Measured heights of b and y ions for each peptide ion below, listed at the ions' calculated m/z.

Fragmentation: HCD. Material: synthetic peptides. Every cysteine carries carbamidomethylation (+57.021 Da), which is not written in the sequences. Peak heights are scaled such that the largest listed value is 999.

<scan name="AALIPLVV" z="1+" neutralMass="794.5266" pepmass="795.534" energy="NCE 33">
<mass>143.081 217.155 256.166 330.239 369.250 427.292 466.302 540.376 579.386</mass>
<y>30 270 999 40 120 919 120 30 30</y>
<label>"b2" "y2" "b3" "y3" "b4" "y4" "b5" "y5" "b6"</label>
</scan>

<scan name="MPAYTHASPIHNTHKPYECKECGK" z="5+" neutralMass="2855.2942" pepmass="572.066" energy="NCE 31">
<mass>147.113 204.134 351.157 364.165 391.170 493.208 535.260 550.917 585.750 596.603 621.302 649.797 666.649 695.660 711.335 718.326 719.339 765.025 768.850 781.333 798.707 825.872 853.062 876.741 894.401 910.376 999.470 1042.986 1078.504 1170.492</mass>
<y>260 169 78 324 337 272 91 117 999 493 182 208 571 311 91 143 376 324 260 298 195 493 234 195 480 117 260 143 130 571</y>
<label>"y1" "y2" "b6^2" "y3" "y6^2" "y4" "b10^2" "y13^3" "y9^2" "y14^3" "y5" "y10^2" "y16^3" "y17^3" "b13^2" "y11^2" "y18^3" "y19^3" "y12^2" "y6" "y20^3" "y13^2" "y21^3" "y22^3" "y14^2" "y7" "y16^2" "y17^2" "y18^2" "y9"</label>
</scan>

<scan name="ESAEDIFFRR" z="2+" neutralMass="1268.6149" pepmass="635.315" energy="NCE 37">
<mass>175.119 217.082 288.119 369.724 427.238 478.288 491.759 527.277 532.189 570.793 625.357 738.441 853.468 982.510 1095.510</mass>
<y>589 120 60 999 190 60 60 150 80 310 110 60 50 30 80</y>
<label>"y1" "b2" "b3" "y5^2" "y6^2" "y3" "y7^2" "y8^2" "b5" "y9^2" "y4" "y5" "y6" "y7" "b9"</label>
</scan>

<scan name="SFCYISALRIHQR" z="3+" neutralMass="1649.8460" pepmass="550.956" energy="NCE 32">
<mass>175.119 235.108 395.138 440.236 447.275 490.791 547.333 628.865 708.880 782.414</mass>
<y>50 80 40 10 30 180 290 529 999 20</y>
<label>"y1" "b2" "b3" "y3" "y7^2" "y8^2" "y9^2" "y10^2" "y11^2" "y12^2"</label>
</scan>

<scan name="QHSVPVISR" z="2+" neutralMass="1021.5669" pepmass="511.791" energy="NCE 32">
<mass>175.119 262.151 266.125 286.182 353.157 375.235 447.761 474.303 571.356 670.425 757.457</mass>
<y>70 30 60 10 30 30 100 30 999 160 749</y>
<label>"y1" "y2" "b2" "y5^2" "b3" "y3" "y8^2" "y4" "y5" "y6" "y7"</label>
</scan>

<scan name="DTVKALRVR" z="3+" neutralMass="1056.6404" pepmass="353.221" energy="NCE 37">
<mass>175.119 217.082 272.190 274.187 307.708 371.756 421.290 430.288 471.814 543.373 614.410 742.505</mass>
<y>849 80 50 120 460 999 460 50 70 50 220 60</y>
<label>"y1" "b2" "y4^2" "y2" "y5^2" "y6^2" "y7^2" "y3" "y8^2" "y4" "y5" "y6"</label>
</scan>

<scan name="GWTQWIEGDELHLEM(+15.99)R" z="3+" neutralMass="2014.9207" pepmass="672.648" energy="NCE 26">
<mass>175.119 244.108 322.154 345.156 351.174 407.716 451.197 472.237 473.214 529.750 558.261 564.281 622.782 659.294 679.324 701.340 772.378 814.424 836.393 886.917 943.467 1058.494 1115.515 1244.558 1357.642</mass>
<y>10 450 50 90 40 20 60 40 30 10 270 90 460 60 679 120 999 40 210 490 20 10 80 80 30</y>
<label>"y1" "b2" "y2" "b3" "y5^2" "y6^2" "y3" "y7^2" "b4" "y8^2" "y9^2" "y4" "y10^2" "b5" "y11^2" "y5" "b6" "y6" "y13^2" "y14^2" "y7" "y8" "y9" "y10" "y11"</label>
</scan>

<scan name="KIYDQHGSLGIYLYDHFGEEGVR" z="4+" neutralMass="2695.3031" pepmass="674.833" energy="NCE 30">
<mass>175.119 242.186 331.209 393.201 421.711 460.251 465.227 465.725 520.277 521.769 523.239 550.280 589.294 604.770 606.822 635.316 646.315 648.335 661.312 683.666 684.339 688.354 726.352 742.844 744.896 764.694 785.394 793.384 799.386 819.049 827.897 856.743 883.941 884.439 927.955 930.443 956.465 1024.995 1045.470 1208.533 1212.637 1321.617</mass>
<y>224 118 184 184 171 197 316 631 408 131 158 250 66 224 237 92 802 237 289 158 118 237 184 473 131 105 92 670 197 999 618 513 197 421 171 329 644 92 224 197 105 66</y>
<label>"y1" "b2" "y3" "b6^2" "b7^2" "y4" "b8^2" "y8^2" "b4" "b9^2" "y9^2" "b10^2" "y5" "y10^2" "b11^2" "b16^3" "y6" "b5" "y11^2" "y18^3" "b17^3" "b12^2" "y19^3" "y12^2" "b13^2" "y20^3" "b6" "y7" "y13^2" "y21^3" "y14^2" "y22^3" "b15^2" "y15^2" "y16^2" "y8" "y17^2" "y18^2" "y9" "y10" "b11" "y11"</label>
</scan>

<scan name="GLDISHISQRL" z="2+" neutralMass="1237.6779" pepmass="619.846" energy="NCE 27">
<mass>132.102 171.113 286.140 288.203 377.222 399.224 416.262 420.738 477.280 486.256 503.294 534.793 554.299 591.336 616.378 623.315 736.399 753.437 823.431 840.469 953.553 1068.580</mass>
<y>60 160 689 60 190 110 80 340 440 120 689 519 320 130 490 220 350 569 90 999 140 210</y>
<label>"y1" "b2" "b3" "y2" "y6^2" "b4" "y3" "y7^2" "y8^2" "b5" "y4" "y9^2" "b10^2" "y10^2" "y5" "b6" "b7" "y6" "b8" "y7" "y8" "y9"</label>
</scan>

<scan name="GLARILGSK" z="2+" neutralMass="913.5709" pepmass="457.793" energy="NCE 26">
<mass>147.113 171.113 234.145 242.150 291.166 372.740 398.251 404.250 511.335 624.419 681.441 744.473 768.473</mass>
<y>999 170 240 150 250 100 60 80 60 370 290 320 529</y>
<label>"y1" "b2" "y2" "b3" "y3" "y7^2" "b4" "y4" "b5" "b6" "b7" "y7" "b8"</label>
</scan>

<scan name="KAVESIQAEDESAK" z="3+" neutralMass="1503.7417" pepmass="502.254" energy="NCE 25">
<mass>147.113 218.150 299.208 305.182 314.687 339.651 375.169 378.716 414.235 428.250 434.225 439.199 495.741 515.282 549.251 628.366 678.294 749.331 756.425 827.462 877.390</mass>
<y>30 30 40 70 80 20 80 120 40 60 70 120 20 639 250 599 380 999 170 50 250</y>
<label>"y1" "y2" "b3" "y3" "b6^2" "y6^2" "y7^2" "b7^2" "b8^2" "b4" "y4" "y8^2" "y9^2" "b5" "y5" "b6" "y6" "y7" "b7" "b8" "y8"</label>
</scan>

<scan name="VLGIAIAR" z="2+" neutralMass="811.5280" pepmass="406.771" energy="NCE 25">
<mass>175.119 213.160 246.156 270.181 357.237 359.240 430.277 543.361 600.383 713.467</mass>
<y>20 190 10 80 20 40 220 50 999 130</y>
<label>"y1" "b2" "y2" "b3" "y7^2" "y3" "y4" "y5" "y6" "y7"</label>
</scan>